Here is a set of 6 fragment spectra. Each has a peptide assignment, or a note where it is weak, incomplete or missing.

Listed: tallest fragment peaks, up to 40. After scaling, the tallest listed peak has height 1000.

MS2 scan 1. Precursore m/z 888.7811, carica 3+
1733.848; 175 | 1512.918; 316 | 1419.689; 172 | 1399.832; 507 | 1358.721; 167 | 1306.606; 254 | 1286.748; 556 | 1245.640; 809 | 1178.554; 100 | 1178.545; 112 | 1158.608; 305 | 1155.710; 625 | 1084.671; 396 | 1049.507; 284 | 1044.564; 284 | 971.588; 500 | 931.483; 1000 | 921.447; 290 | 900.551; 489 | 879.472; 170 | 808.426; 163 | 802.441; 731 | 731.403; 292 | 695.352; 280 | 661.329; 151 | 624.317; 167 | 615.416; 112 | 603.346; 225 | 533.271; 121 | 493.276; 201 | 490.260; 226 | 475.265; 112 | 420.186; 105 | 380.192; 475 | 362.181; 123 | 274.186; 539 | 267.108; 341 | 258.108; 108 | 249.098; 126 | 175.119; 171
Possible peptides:
1. SRPPPTGKMP(+15.99)GAPETAPGDGAGASRQR via the M+2 peak	speculative
2. SRPPPTGKMPGAPETAP(+15.99)GDGAGASRQR via the M+2 peak	speculative
3. SRPPPTGKM(+15.99)PGAPETAPGDGAGASRQR via the M+2 peak	speculative
Localization is not certain.
Measured neutral mass: 2663.321 Da (M+2 peak)
Marked peaks for the first candidate:
1733.848; 175 (n/a) | 1512.918; 316 (n/a) | 1419.689; 172 (b14) | 1399.832; 507 (n/a) | 1358.721; 167 (n/a) | 1306.606; 254 (n/a) | 1286.748; 556 (n/a) | 1245.640; 809 (n/a) | 1178.554; 100 (n/a) | 1178.545; 112 (n/a) | 1158.608; 305 (n/a) | 1155.710; 625 (n/a) | 1084.671; 396 (n/a) | 1049.507; 284 (n/a) | 1044.564; 284 (n/a) | 971.588; 500 (n/a) | 931.483; 1000 (n/a) | 921.447; 290 (y19++) | 900.551; 489 (n/a) | 879.472; 170 (n/a) | 808.426; 163 (n/a) | 802.441; 731 (y8) | 731.403; 292 (n/a) | 695.352; 280 (n/a) | 661.329; 151 (n/a) | 624.317; 167 (n/a) | 615.416; 112 (n/a) | 603.346; 225 (n/a) | 533.271; 121 (b10++) | 493.276; 201 (n/a) | 490.260; 226 (n/a) | 475.265; 112 (n/a) | 420.186; 105 (n/a) | 380.192; 475 (n/a) | 362.181; 123 (n/a) | 274.186; 539 (n/a) | 267.108; 341 (n/a) | 258.108; 108 (n/a) | 249.098; 126 (n/a) | 175.119; 171 (y1)

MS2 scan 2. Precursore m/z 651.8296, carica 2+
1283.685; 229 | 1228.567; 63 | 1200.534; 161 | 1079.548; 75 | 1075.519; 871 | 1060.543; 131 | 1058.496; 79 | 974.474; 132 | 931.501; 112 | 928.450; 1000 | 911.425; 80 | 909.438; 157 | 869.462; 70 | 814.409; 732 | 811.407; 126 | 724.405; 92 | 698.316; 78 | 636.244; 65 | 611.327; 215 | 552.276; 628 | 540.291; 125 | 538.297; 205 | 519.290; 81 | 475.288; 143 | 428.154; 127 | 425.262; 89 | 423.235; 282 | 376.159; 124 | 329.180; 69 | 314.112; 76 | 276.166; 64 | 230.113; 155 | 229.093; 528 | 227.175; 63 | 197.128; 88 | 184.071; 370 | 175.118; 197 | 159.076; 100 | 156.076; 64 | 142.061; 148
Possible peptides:
1. TGAVYLC(+57.02)PLTAH	good
Formula: C58H91N15O17S
Calculated monoisotopic mass: 1301.6438 Da
Precursor error: +0.6 ppm
Intensity explained: 14%
Backbone bonds with an ion: 6 of 11
Organism: Homo sapiens
Measured neutral mass: 1301.645 Da
Marked peaks:
1283.685; 229 (n/a) | 1228.567; 63 (n/a) | 1200.534; 161 (n/a) | 1079.548; 75 (n/a) | 1075.519; 871 (n/a) | 1060.543; 131 (n/a) | 1058.496; 79 (n/a) | 974.474; 132 (y8) | 931.501; 112 (n/a) | 928.450; 1000 (n/a) | 911.425; 80 (n/a) | 909.438; 157 (n/a) | 869.462; 70 (n/a) | 814.409; 732 (n/a) | 811.407; 126 (y7) | 724.405; 92 (n/a) | 698.316; 78 (n/a) | 636.244; 65 (n/a) | 611.327; 215 (n/a) | 552.276; 628 (n/a) | 540.291; 125 (n/a) | 538.297; 205 (y5) | 519.290; 81 (n/a) | 475.288; 143 (n/a) | 428.154; 127 (n/a) | 425.262; 89 (n/a) | 423.235; 282 (y4-H2O) | 376.159; 124 (n/a) | 329.180; 69 (b4) | 314.112; 76 (n/a) | 276.166; 64 (n/a) | 230.113; 155 (b3) | 229.093; 528 (n/a) | 227.175; 63 (n/a) | 197.128; 88 (n/a) | 184.071; 370 (n/a) | 175.118; 197 (n/a) | 159.076; 100 (b2) | 156.076; 64 (y1) | 142.061; 148 (n/a)

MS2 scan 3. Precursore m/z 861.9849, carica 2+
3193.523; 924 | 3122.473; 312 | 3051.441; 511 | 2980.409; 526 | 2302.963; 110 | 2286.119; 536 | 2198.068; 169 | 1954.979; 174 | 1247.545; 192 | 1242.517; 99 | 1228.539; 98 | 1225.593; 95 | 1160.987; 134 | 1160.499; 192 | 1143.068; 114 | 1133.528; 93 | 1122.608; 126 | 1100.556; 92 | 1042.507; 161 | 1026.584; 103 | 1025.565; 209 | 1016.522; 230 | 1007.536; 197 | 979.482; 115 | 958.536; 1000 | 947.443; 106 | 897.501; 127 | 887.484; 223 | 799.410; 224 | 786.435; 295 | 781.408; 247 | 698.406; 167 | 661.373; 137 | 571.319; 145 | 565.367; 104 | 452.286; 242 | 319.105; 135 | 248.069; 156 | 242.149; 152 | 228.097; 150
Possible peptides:
1. IIAATIENAQPILQID	tentative
Measured neutral mass: 1721.955 Da
Marked peaks:
3193.523; 924 (n/a) | 3122.473; 312 (n/a) | 3051.441; 511 (n/a) | 2980.409; 526 (n/a) | 2302.963; 110 (n/a) | 2286.119; 536 (n/a) | 2198.068; 169 (n/a) | 1954.979; 174 (n/a) | 1247.545; 192 (n/a) | 1242.517; 99 (n/a) | 1228.539; 98 (n/a) | 1225.593; 95 (n/a) | 1160.987; 134 (n/a) | 1160.499; 192 (n/a) | 1143.068; 114 (n/a) | 1133.528; 93 (n/a) | 1122.608; 126 (b11) | 1100.556; 92 (n/a) | 1042.507; 161 (n/a) | 1026.584; 103 (n/a) | 1025.565; 209 (b10) | 1016.522; 230 (n/a) | 1007.536; 197 (b10-H2O) | 979.482; 115 (n/a) | 958.536; 1000 (n/a) | 947.443; 106 (n/a) | 897.501; 127 (b9) | 887.484; 223 (n/a) | 799.410; 224 (n/a) | 786.435; 295 (n/a) | 781.408; 247 (n/a) | 698.406; 167 (y6) | 661.373; 137 (n/a) | 571.319; 145 (n/a) | 565.367; 104 (b6-H2O) | 452.286; 242 (b5-H2O) | 319.105; 135 (n/a) | 248.069; 156 (n/a) | 242.149; 152 (n/a) | 228.097; 150 (n/a)

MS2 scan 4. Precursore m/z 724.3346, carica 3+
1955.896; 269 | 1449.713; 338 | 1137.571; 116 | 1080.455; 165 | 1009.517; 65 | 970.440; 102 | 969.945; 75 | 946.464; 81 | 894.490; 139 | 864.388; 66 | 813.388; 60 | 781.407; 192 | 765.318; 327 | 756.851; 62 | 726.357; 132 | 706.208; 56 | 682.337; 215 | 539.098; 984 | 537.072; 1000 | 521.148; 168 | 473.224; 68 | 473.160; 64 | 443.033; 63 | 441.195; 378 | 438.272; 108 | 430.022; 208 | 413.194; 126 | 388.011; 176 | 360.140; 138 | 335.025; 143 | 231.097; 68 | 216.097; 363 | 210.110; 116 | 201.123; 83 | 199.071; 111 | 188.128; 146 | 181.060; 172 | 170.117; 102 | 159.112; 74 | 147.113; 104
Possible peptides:
1. SQNSELNNM(+15.99)QDLVEDYKK	firm
Formula: C89H143N25O36S
Calculated monoisotopic mass: 2169.9848 Da
Precursor error: -1.3 ppm
Intensity explained: 27%
Backbone bonds with an ion: 10 of 17
Organism: Homo sapiens
Measured neutral mass: 2169.982 Da
Marked peaks:
1955.896; 269 (y16) | 1449.713; 338 (n/a) | 1137.571; 116 (y9) | 1080.455; 165 (n/a) | 1009.517; 65 (y8) | 970.440; 102 (y16-NH3++ 13C) | 969.945; 75 (y16-NH3++) | 946.464; 81 (n/a) | 894.490; 139 (y7) | 864.388; 66 (n/a) | 813.388; 60 (y13++) | 781.407; 192 (y6) | 765.318; 327 (n/a) | 756.851; 62 (y12++) | 726.357; 132 (n/a) | 706.208; 56 (n/a) | 682.337; 215 (y5) | 539.098; 984 (n/a) | 537.072; 1000 (n/a) | 521.148; 168 (n/a) | 473.224; 68 (n/a) | 473.160; 64 (n/a) | 443.033; 63 (n/a) | 441.195; 378 (n/a) | 438.272; 108 (y3) | 430.022; 208 (n/a) | 413.194; 126 (n/a) | 388.011; 176 (n/a) | 360.140; 138 (n/a) | 335.025; 143 (n/a) | 231.097; 68 (n/a) | 216.097; 363 (b2) | 210.110; 116 (n/a) | 201.123; 83 (n/a) | 199.071; 111 (b2-NH3) | 188.128; 146 (n/a) | 181.060; 172 (n/a) | 170.117; 102 (n/a) | 159.112; 74 (n/a) | 147.113; 104 (y1)

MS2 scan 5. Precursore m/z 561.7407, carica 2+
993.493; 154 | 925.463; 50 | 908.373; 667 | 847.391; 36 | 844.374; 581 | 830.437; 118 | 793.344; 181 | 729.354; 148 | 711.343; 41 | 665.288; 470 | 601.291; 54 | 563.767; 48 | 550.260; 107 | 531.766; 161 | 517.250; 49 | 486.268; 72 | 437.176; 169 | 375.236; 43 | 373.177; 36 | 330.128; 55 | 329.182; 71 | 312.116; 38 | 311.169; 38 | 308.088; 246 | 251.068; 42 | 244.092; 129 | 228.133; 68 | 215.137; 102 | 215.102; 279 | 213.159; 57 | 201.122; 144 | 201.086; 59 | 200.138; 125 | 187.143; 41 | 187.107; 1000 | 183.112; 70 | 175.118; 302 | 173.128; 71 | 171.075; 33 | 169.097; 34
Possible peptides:
1. DVDQN(+0.98)LM(+15.99)DR	firm
Formula: C43H71N13O20S
Calculated monoisotopic mass: 1121.4659 Da
Precursor error: +0.8 ppm
Intensity explained: 66%
Backbone bonds with an ion: 6 of 8
Organism: Homo sapiens
Measured neutral mass: 1121.467 Da
Marked peaks:
993.493; 154 (n/a) | 925.463; 50 (n/a) | 908.373; 667 (y7) | 847.391; 36 (n/a) | 844.374; 581 (y7-CH4SO) | 830.437; 118 (n/a) | 793.344; 181 (y6) | 729.354; 148 (n/a) | 711.343; 41 (n/a) | 665.288; 470 (y5) | 601.291; 54 (y5-CH4SO) | 563.767; 48 (n/a) | 550.260; 107 (y4) | 531.766; 161 (n/a) | 517.250; 49 (n/a) | 486.268; 72 (y4-CH4SO) | 437.176; 169 (y3) | 375.236; 43 (n/a) | 373.177; 36 (n/a) | 330.128; 55 (b3) | 329.182; 71 (n/a) | 312.116; 38 (b3-H2O) | 311.169; 38 (n/a) | 308.088; 246 (n/a) | 251.068; 42 (n/a) | 244.092; 129 (internal-DQ) | 228.133; 68 (n/a) | 215.137; 102 (n/a) | 215.102; 279 (b2) | 213.159; 57 (n/a) | 201.122; 144 (n/a) | 201.086; 59 (n/a) | 200.138; 125 (n/a) | 187.143; 41 (n/a) | 187.107; 1000 (a2) | 183.112; 70 (n/a) | 175.118; 302 (y1) | 173.128; 71 (n/a) | 171.075; 33 (n/a) | 169.097; 34 (n/a)

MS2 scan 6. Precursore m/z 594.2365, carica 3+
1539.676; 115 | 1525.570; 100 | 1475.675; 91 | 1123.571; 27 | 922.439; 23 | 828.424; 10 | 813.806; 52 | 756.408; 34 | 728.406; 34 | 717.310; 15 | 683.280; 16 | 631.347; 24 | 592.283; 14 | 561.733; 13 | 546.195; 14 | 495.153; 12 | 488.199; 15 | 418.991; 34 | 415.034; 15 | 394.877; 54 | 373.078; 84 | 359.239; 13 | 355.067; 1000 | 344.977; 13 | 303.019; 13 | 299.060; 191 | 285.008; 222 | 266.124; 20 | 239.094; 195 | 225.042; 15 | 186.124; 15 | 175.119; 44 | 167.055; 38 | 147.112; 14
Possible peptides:
1. GPTC(+57.02)NEFTGQC(+57.02)H(+57.02)C(+57.02)R	speculative
Measured neutral mass: 1779.688 Da
Marked peaks:
1539.676; 115 (n/a) | 1525.570; 100 (y11) | 1475.675; 91 (n/a) | 1123.571; 27 (n/a) | 922.439; 23 (n/a) | 828.424; 10 (n/a) | 813.806; 52 (y12++) | 756.408; 34 (n/a) | 728.406; 34 (n/a) | 717.310; 15 (n/a) | 683.280; 16 (y10++) | 631.347; 24 (n/a) | 592.283; 14 (n/a) | 561.733; 13 (y8++) | 546.195; 14 (n/a) | 495.153; 12 (n/a) | 488.199; 15 (y7++) | 418.991; 34 (n/a) | 415.034; 15 (n/a) | 394.877; 54 (n/a) | 373.078; 84 (n/a) | 359.239; 13 (n/a) | 355.067; 1000 (n/a) | 344.977; 13 (n/a) | 303.019; 13 (n/a) | 299.060; 191 (n/a) | 285.008; 222 (n/a) | 266.124; 20 (n/a) | 239.094; 195 (n/a) | 225.042; 15 (n/a) | 186.124; 15 (n/a) | 175.119; 44 (y1) | 167.055; 38 (n/a) | 147.112; 14 (n/a)

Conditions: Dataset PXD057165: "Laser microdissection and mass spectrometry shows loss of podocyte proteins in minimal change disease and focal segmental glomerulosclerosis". Material from Homo sapiens was analysed. Protein cleavage by trypsin. Spectra were acquired on Q Exactive.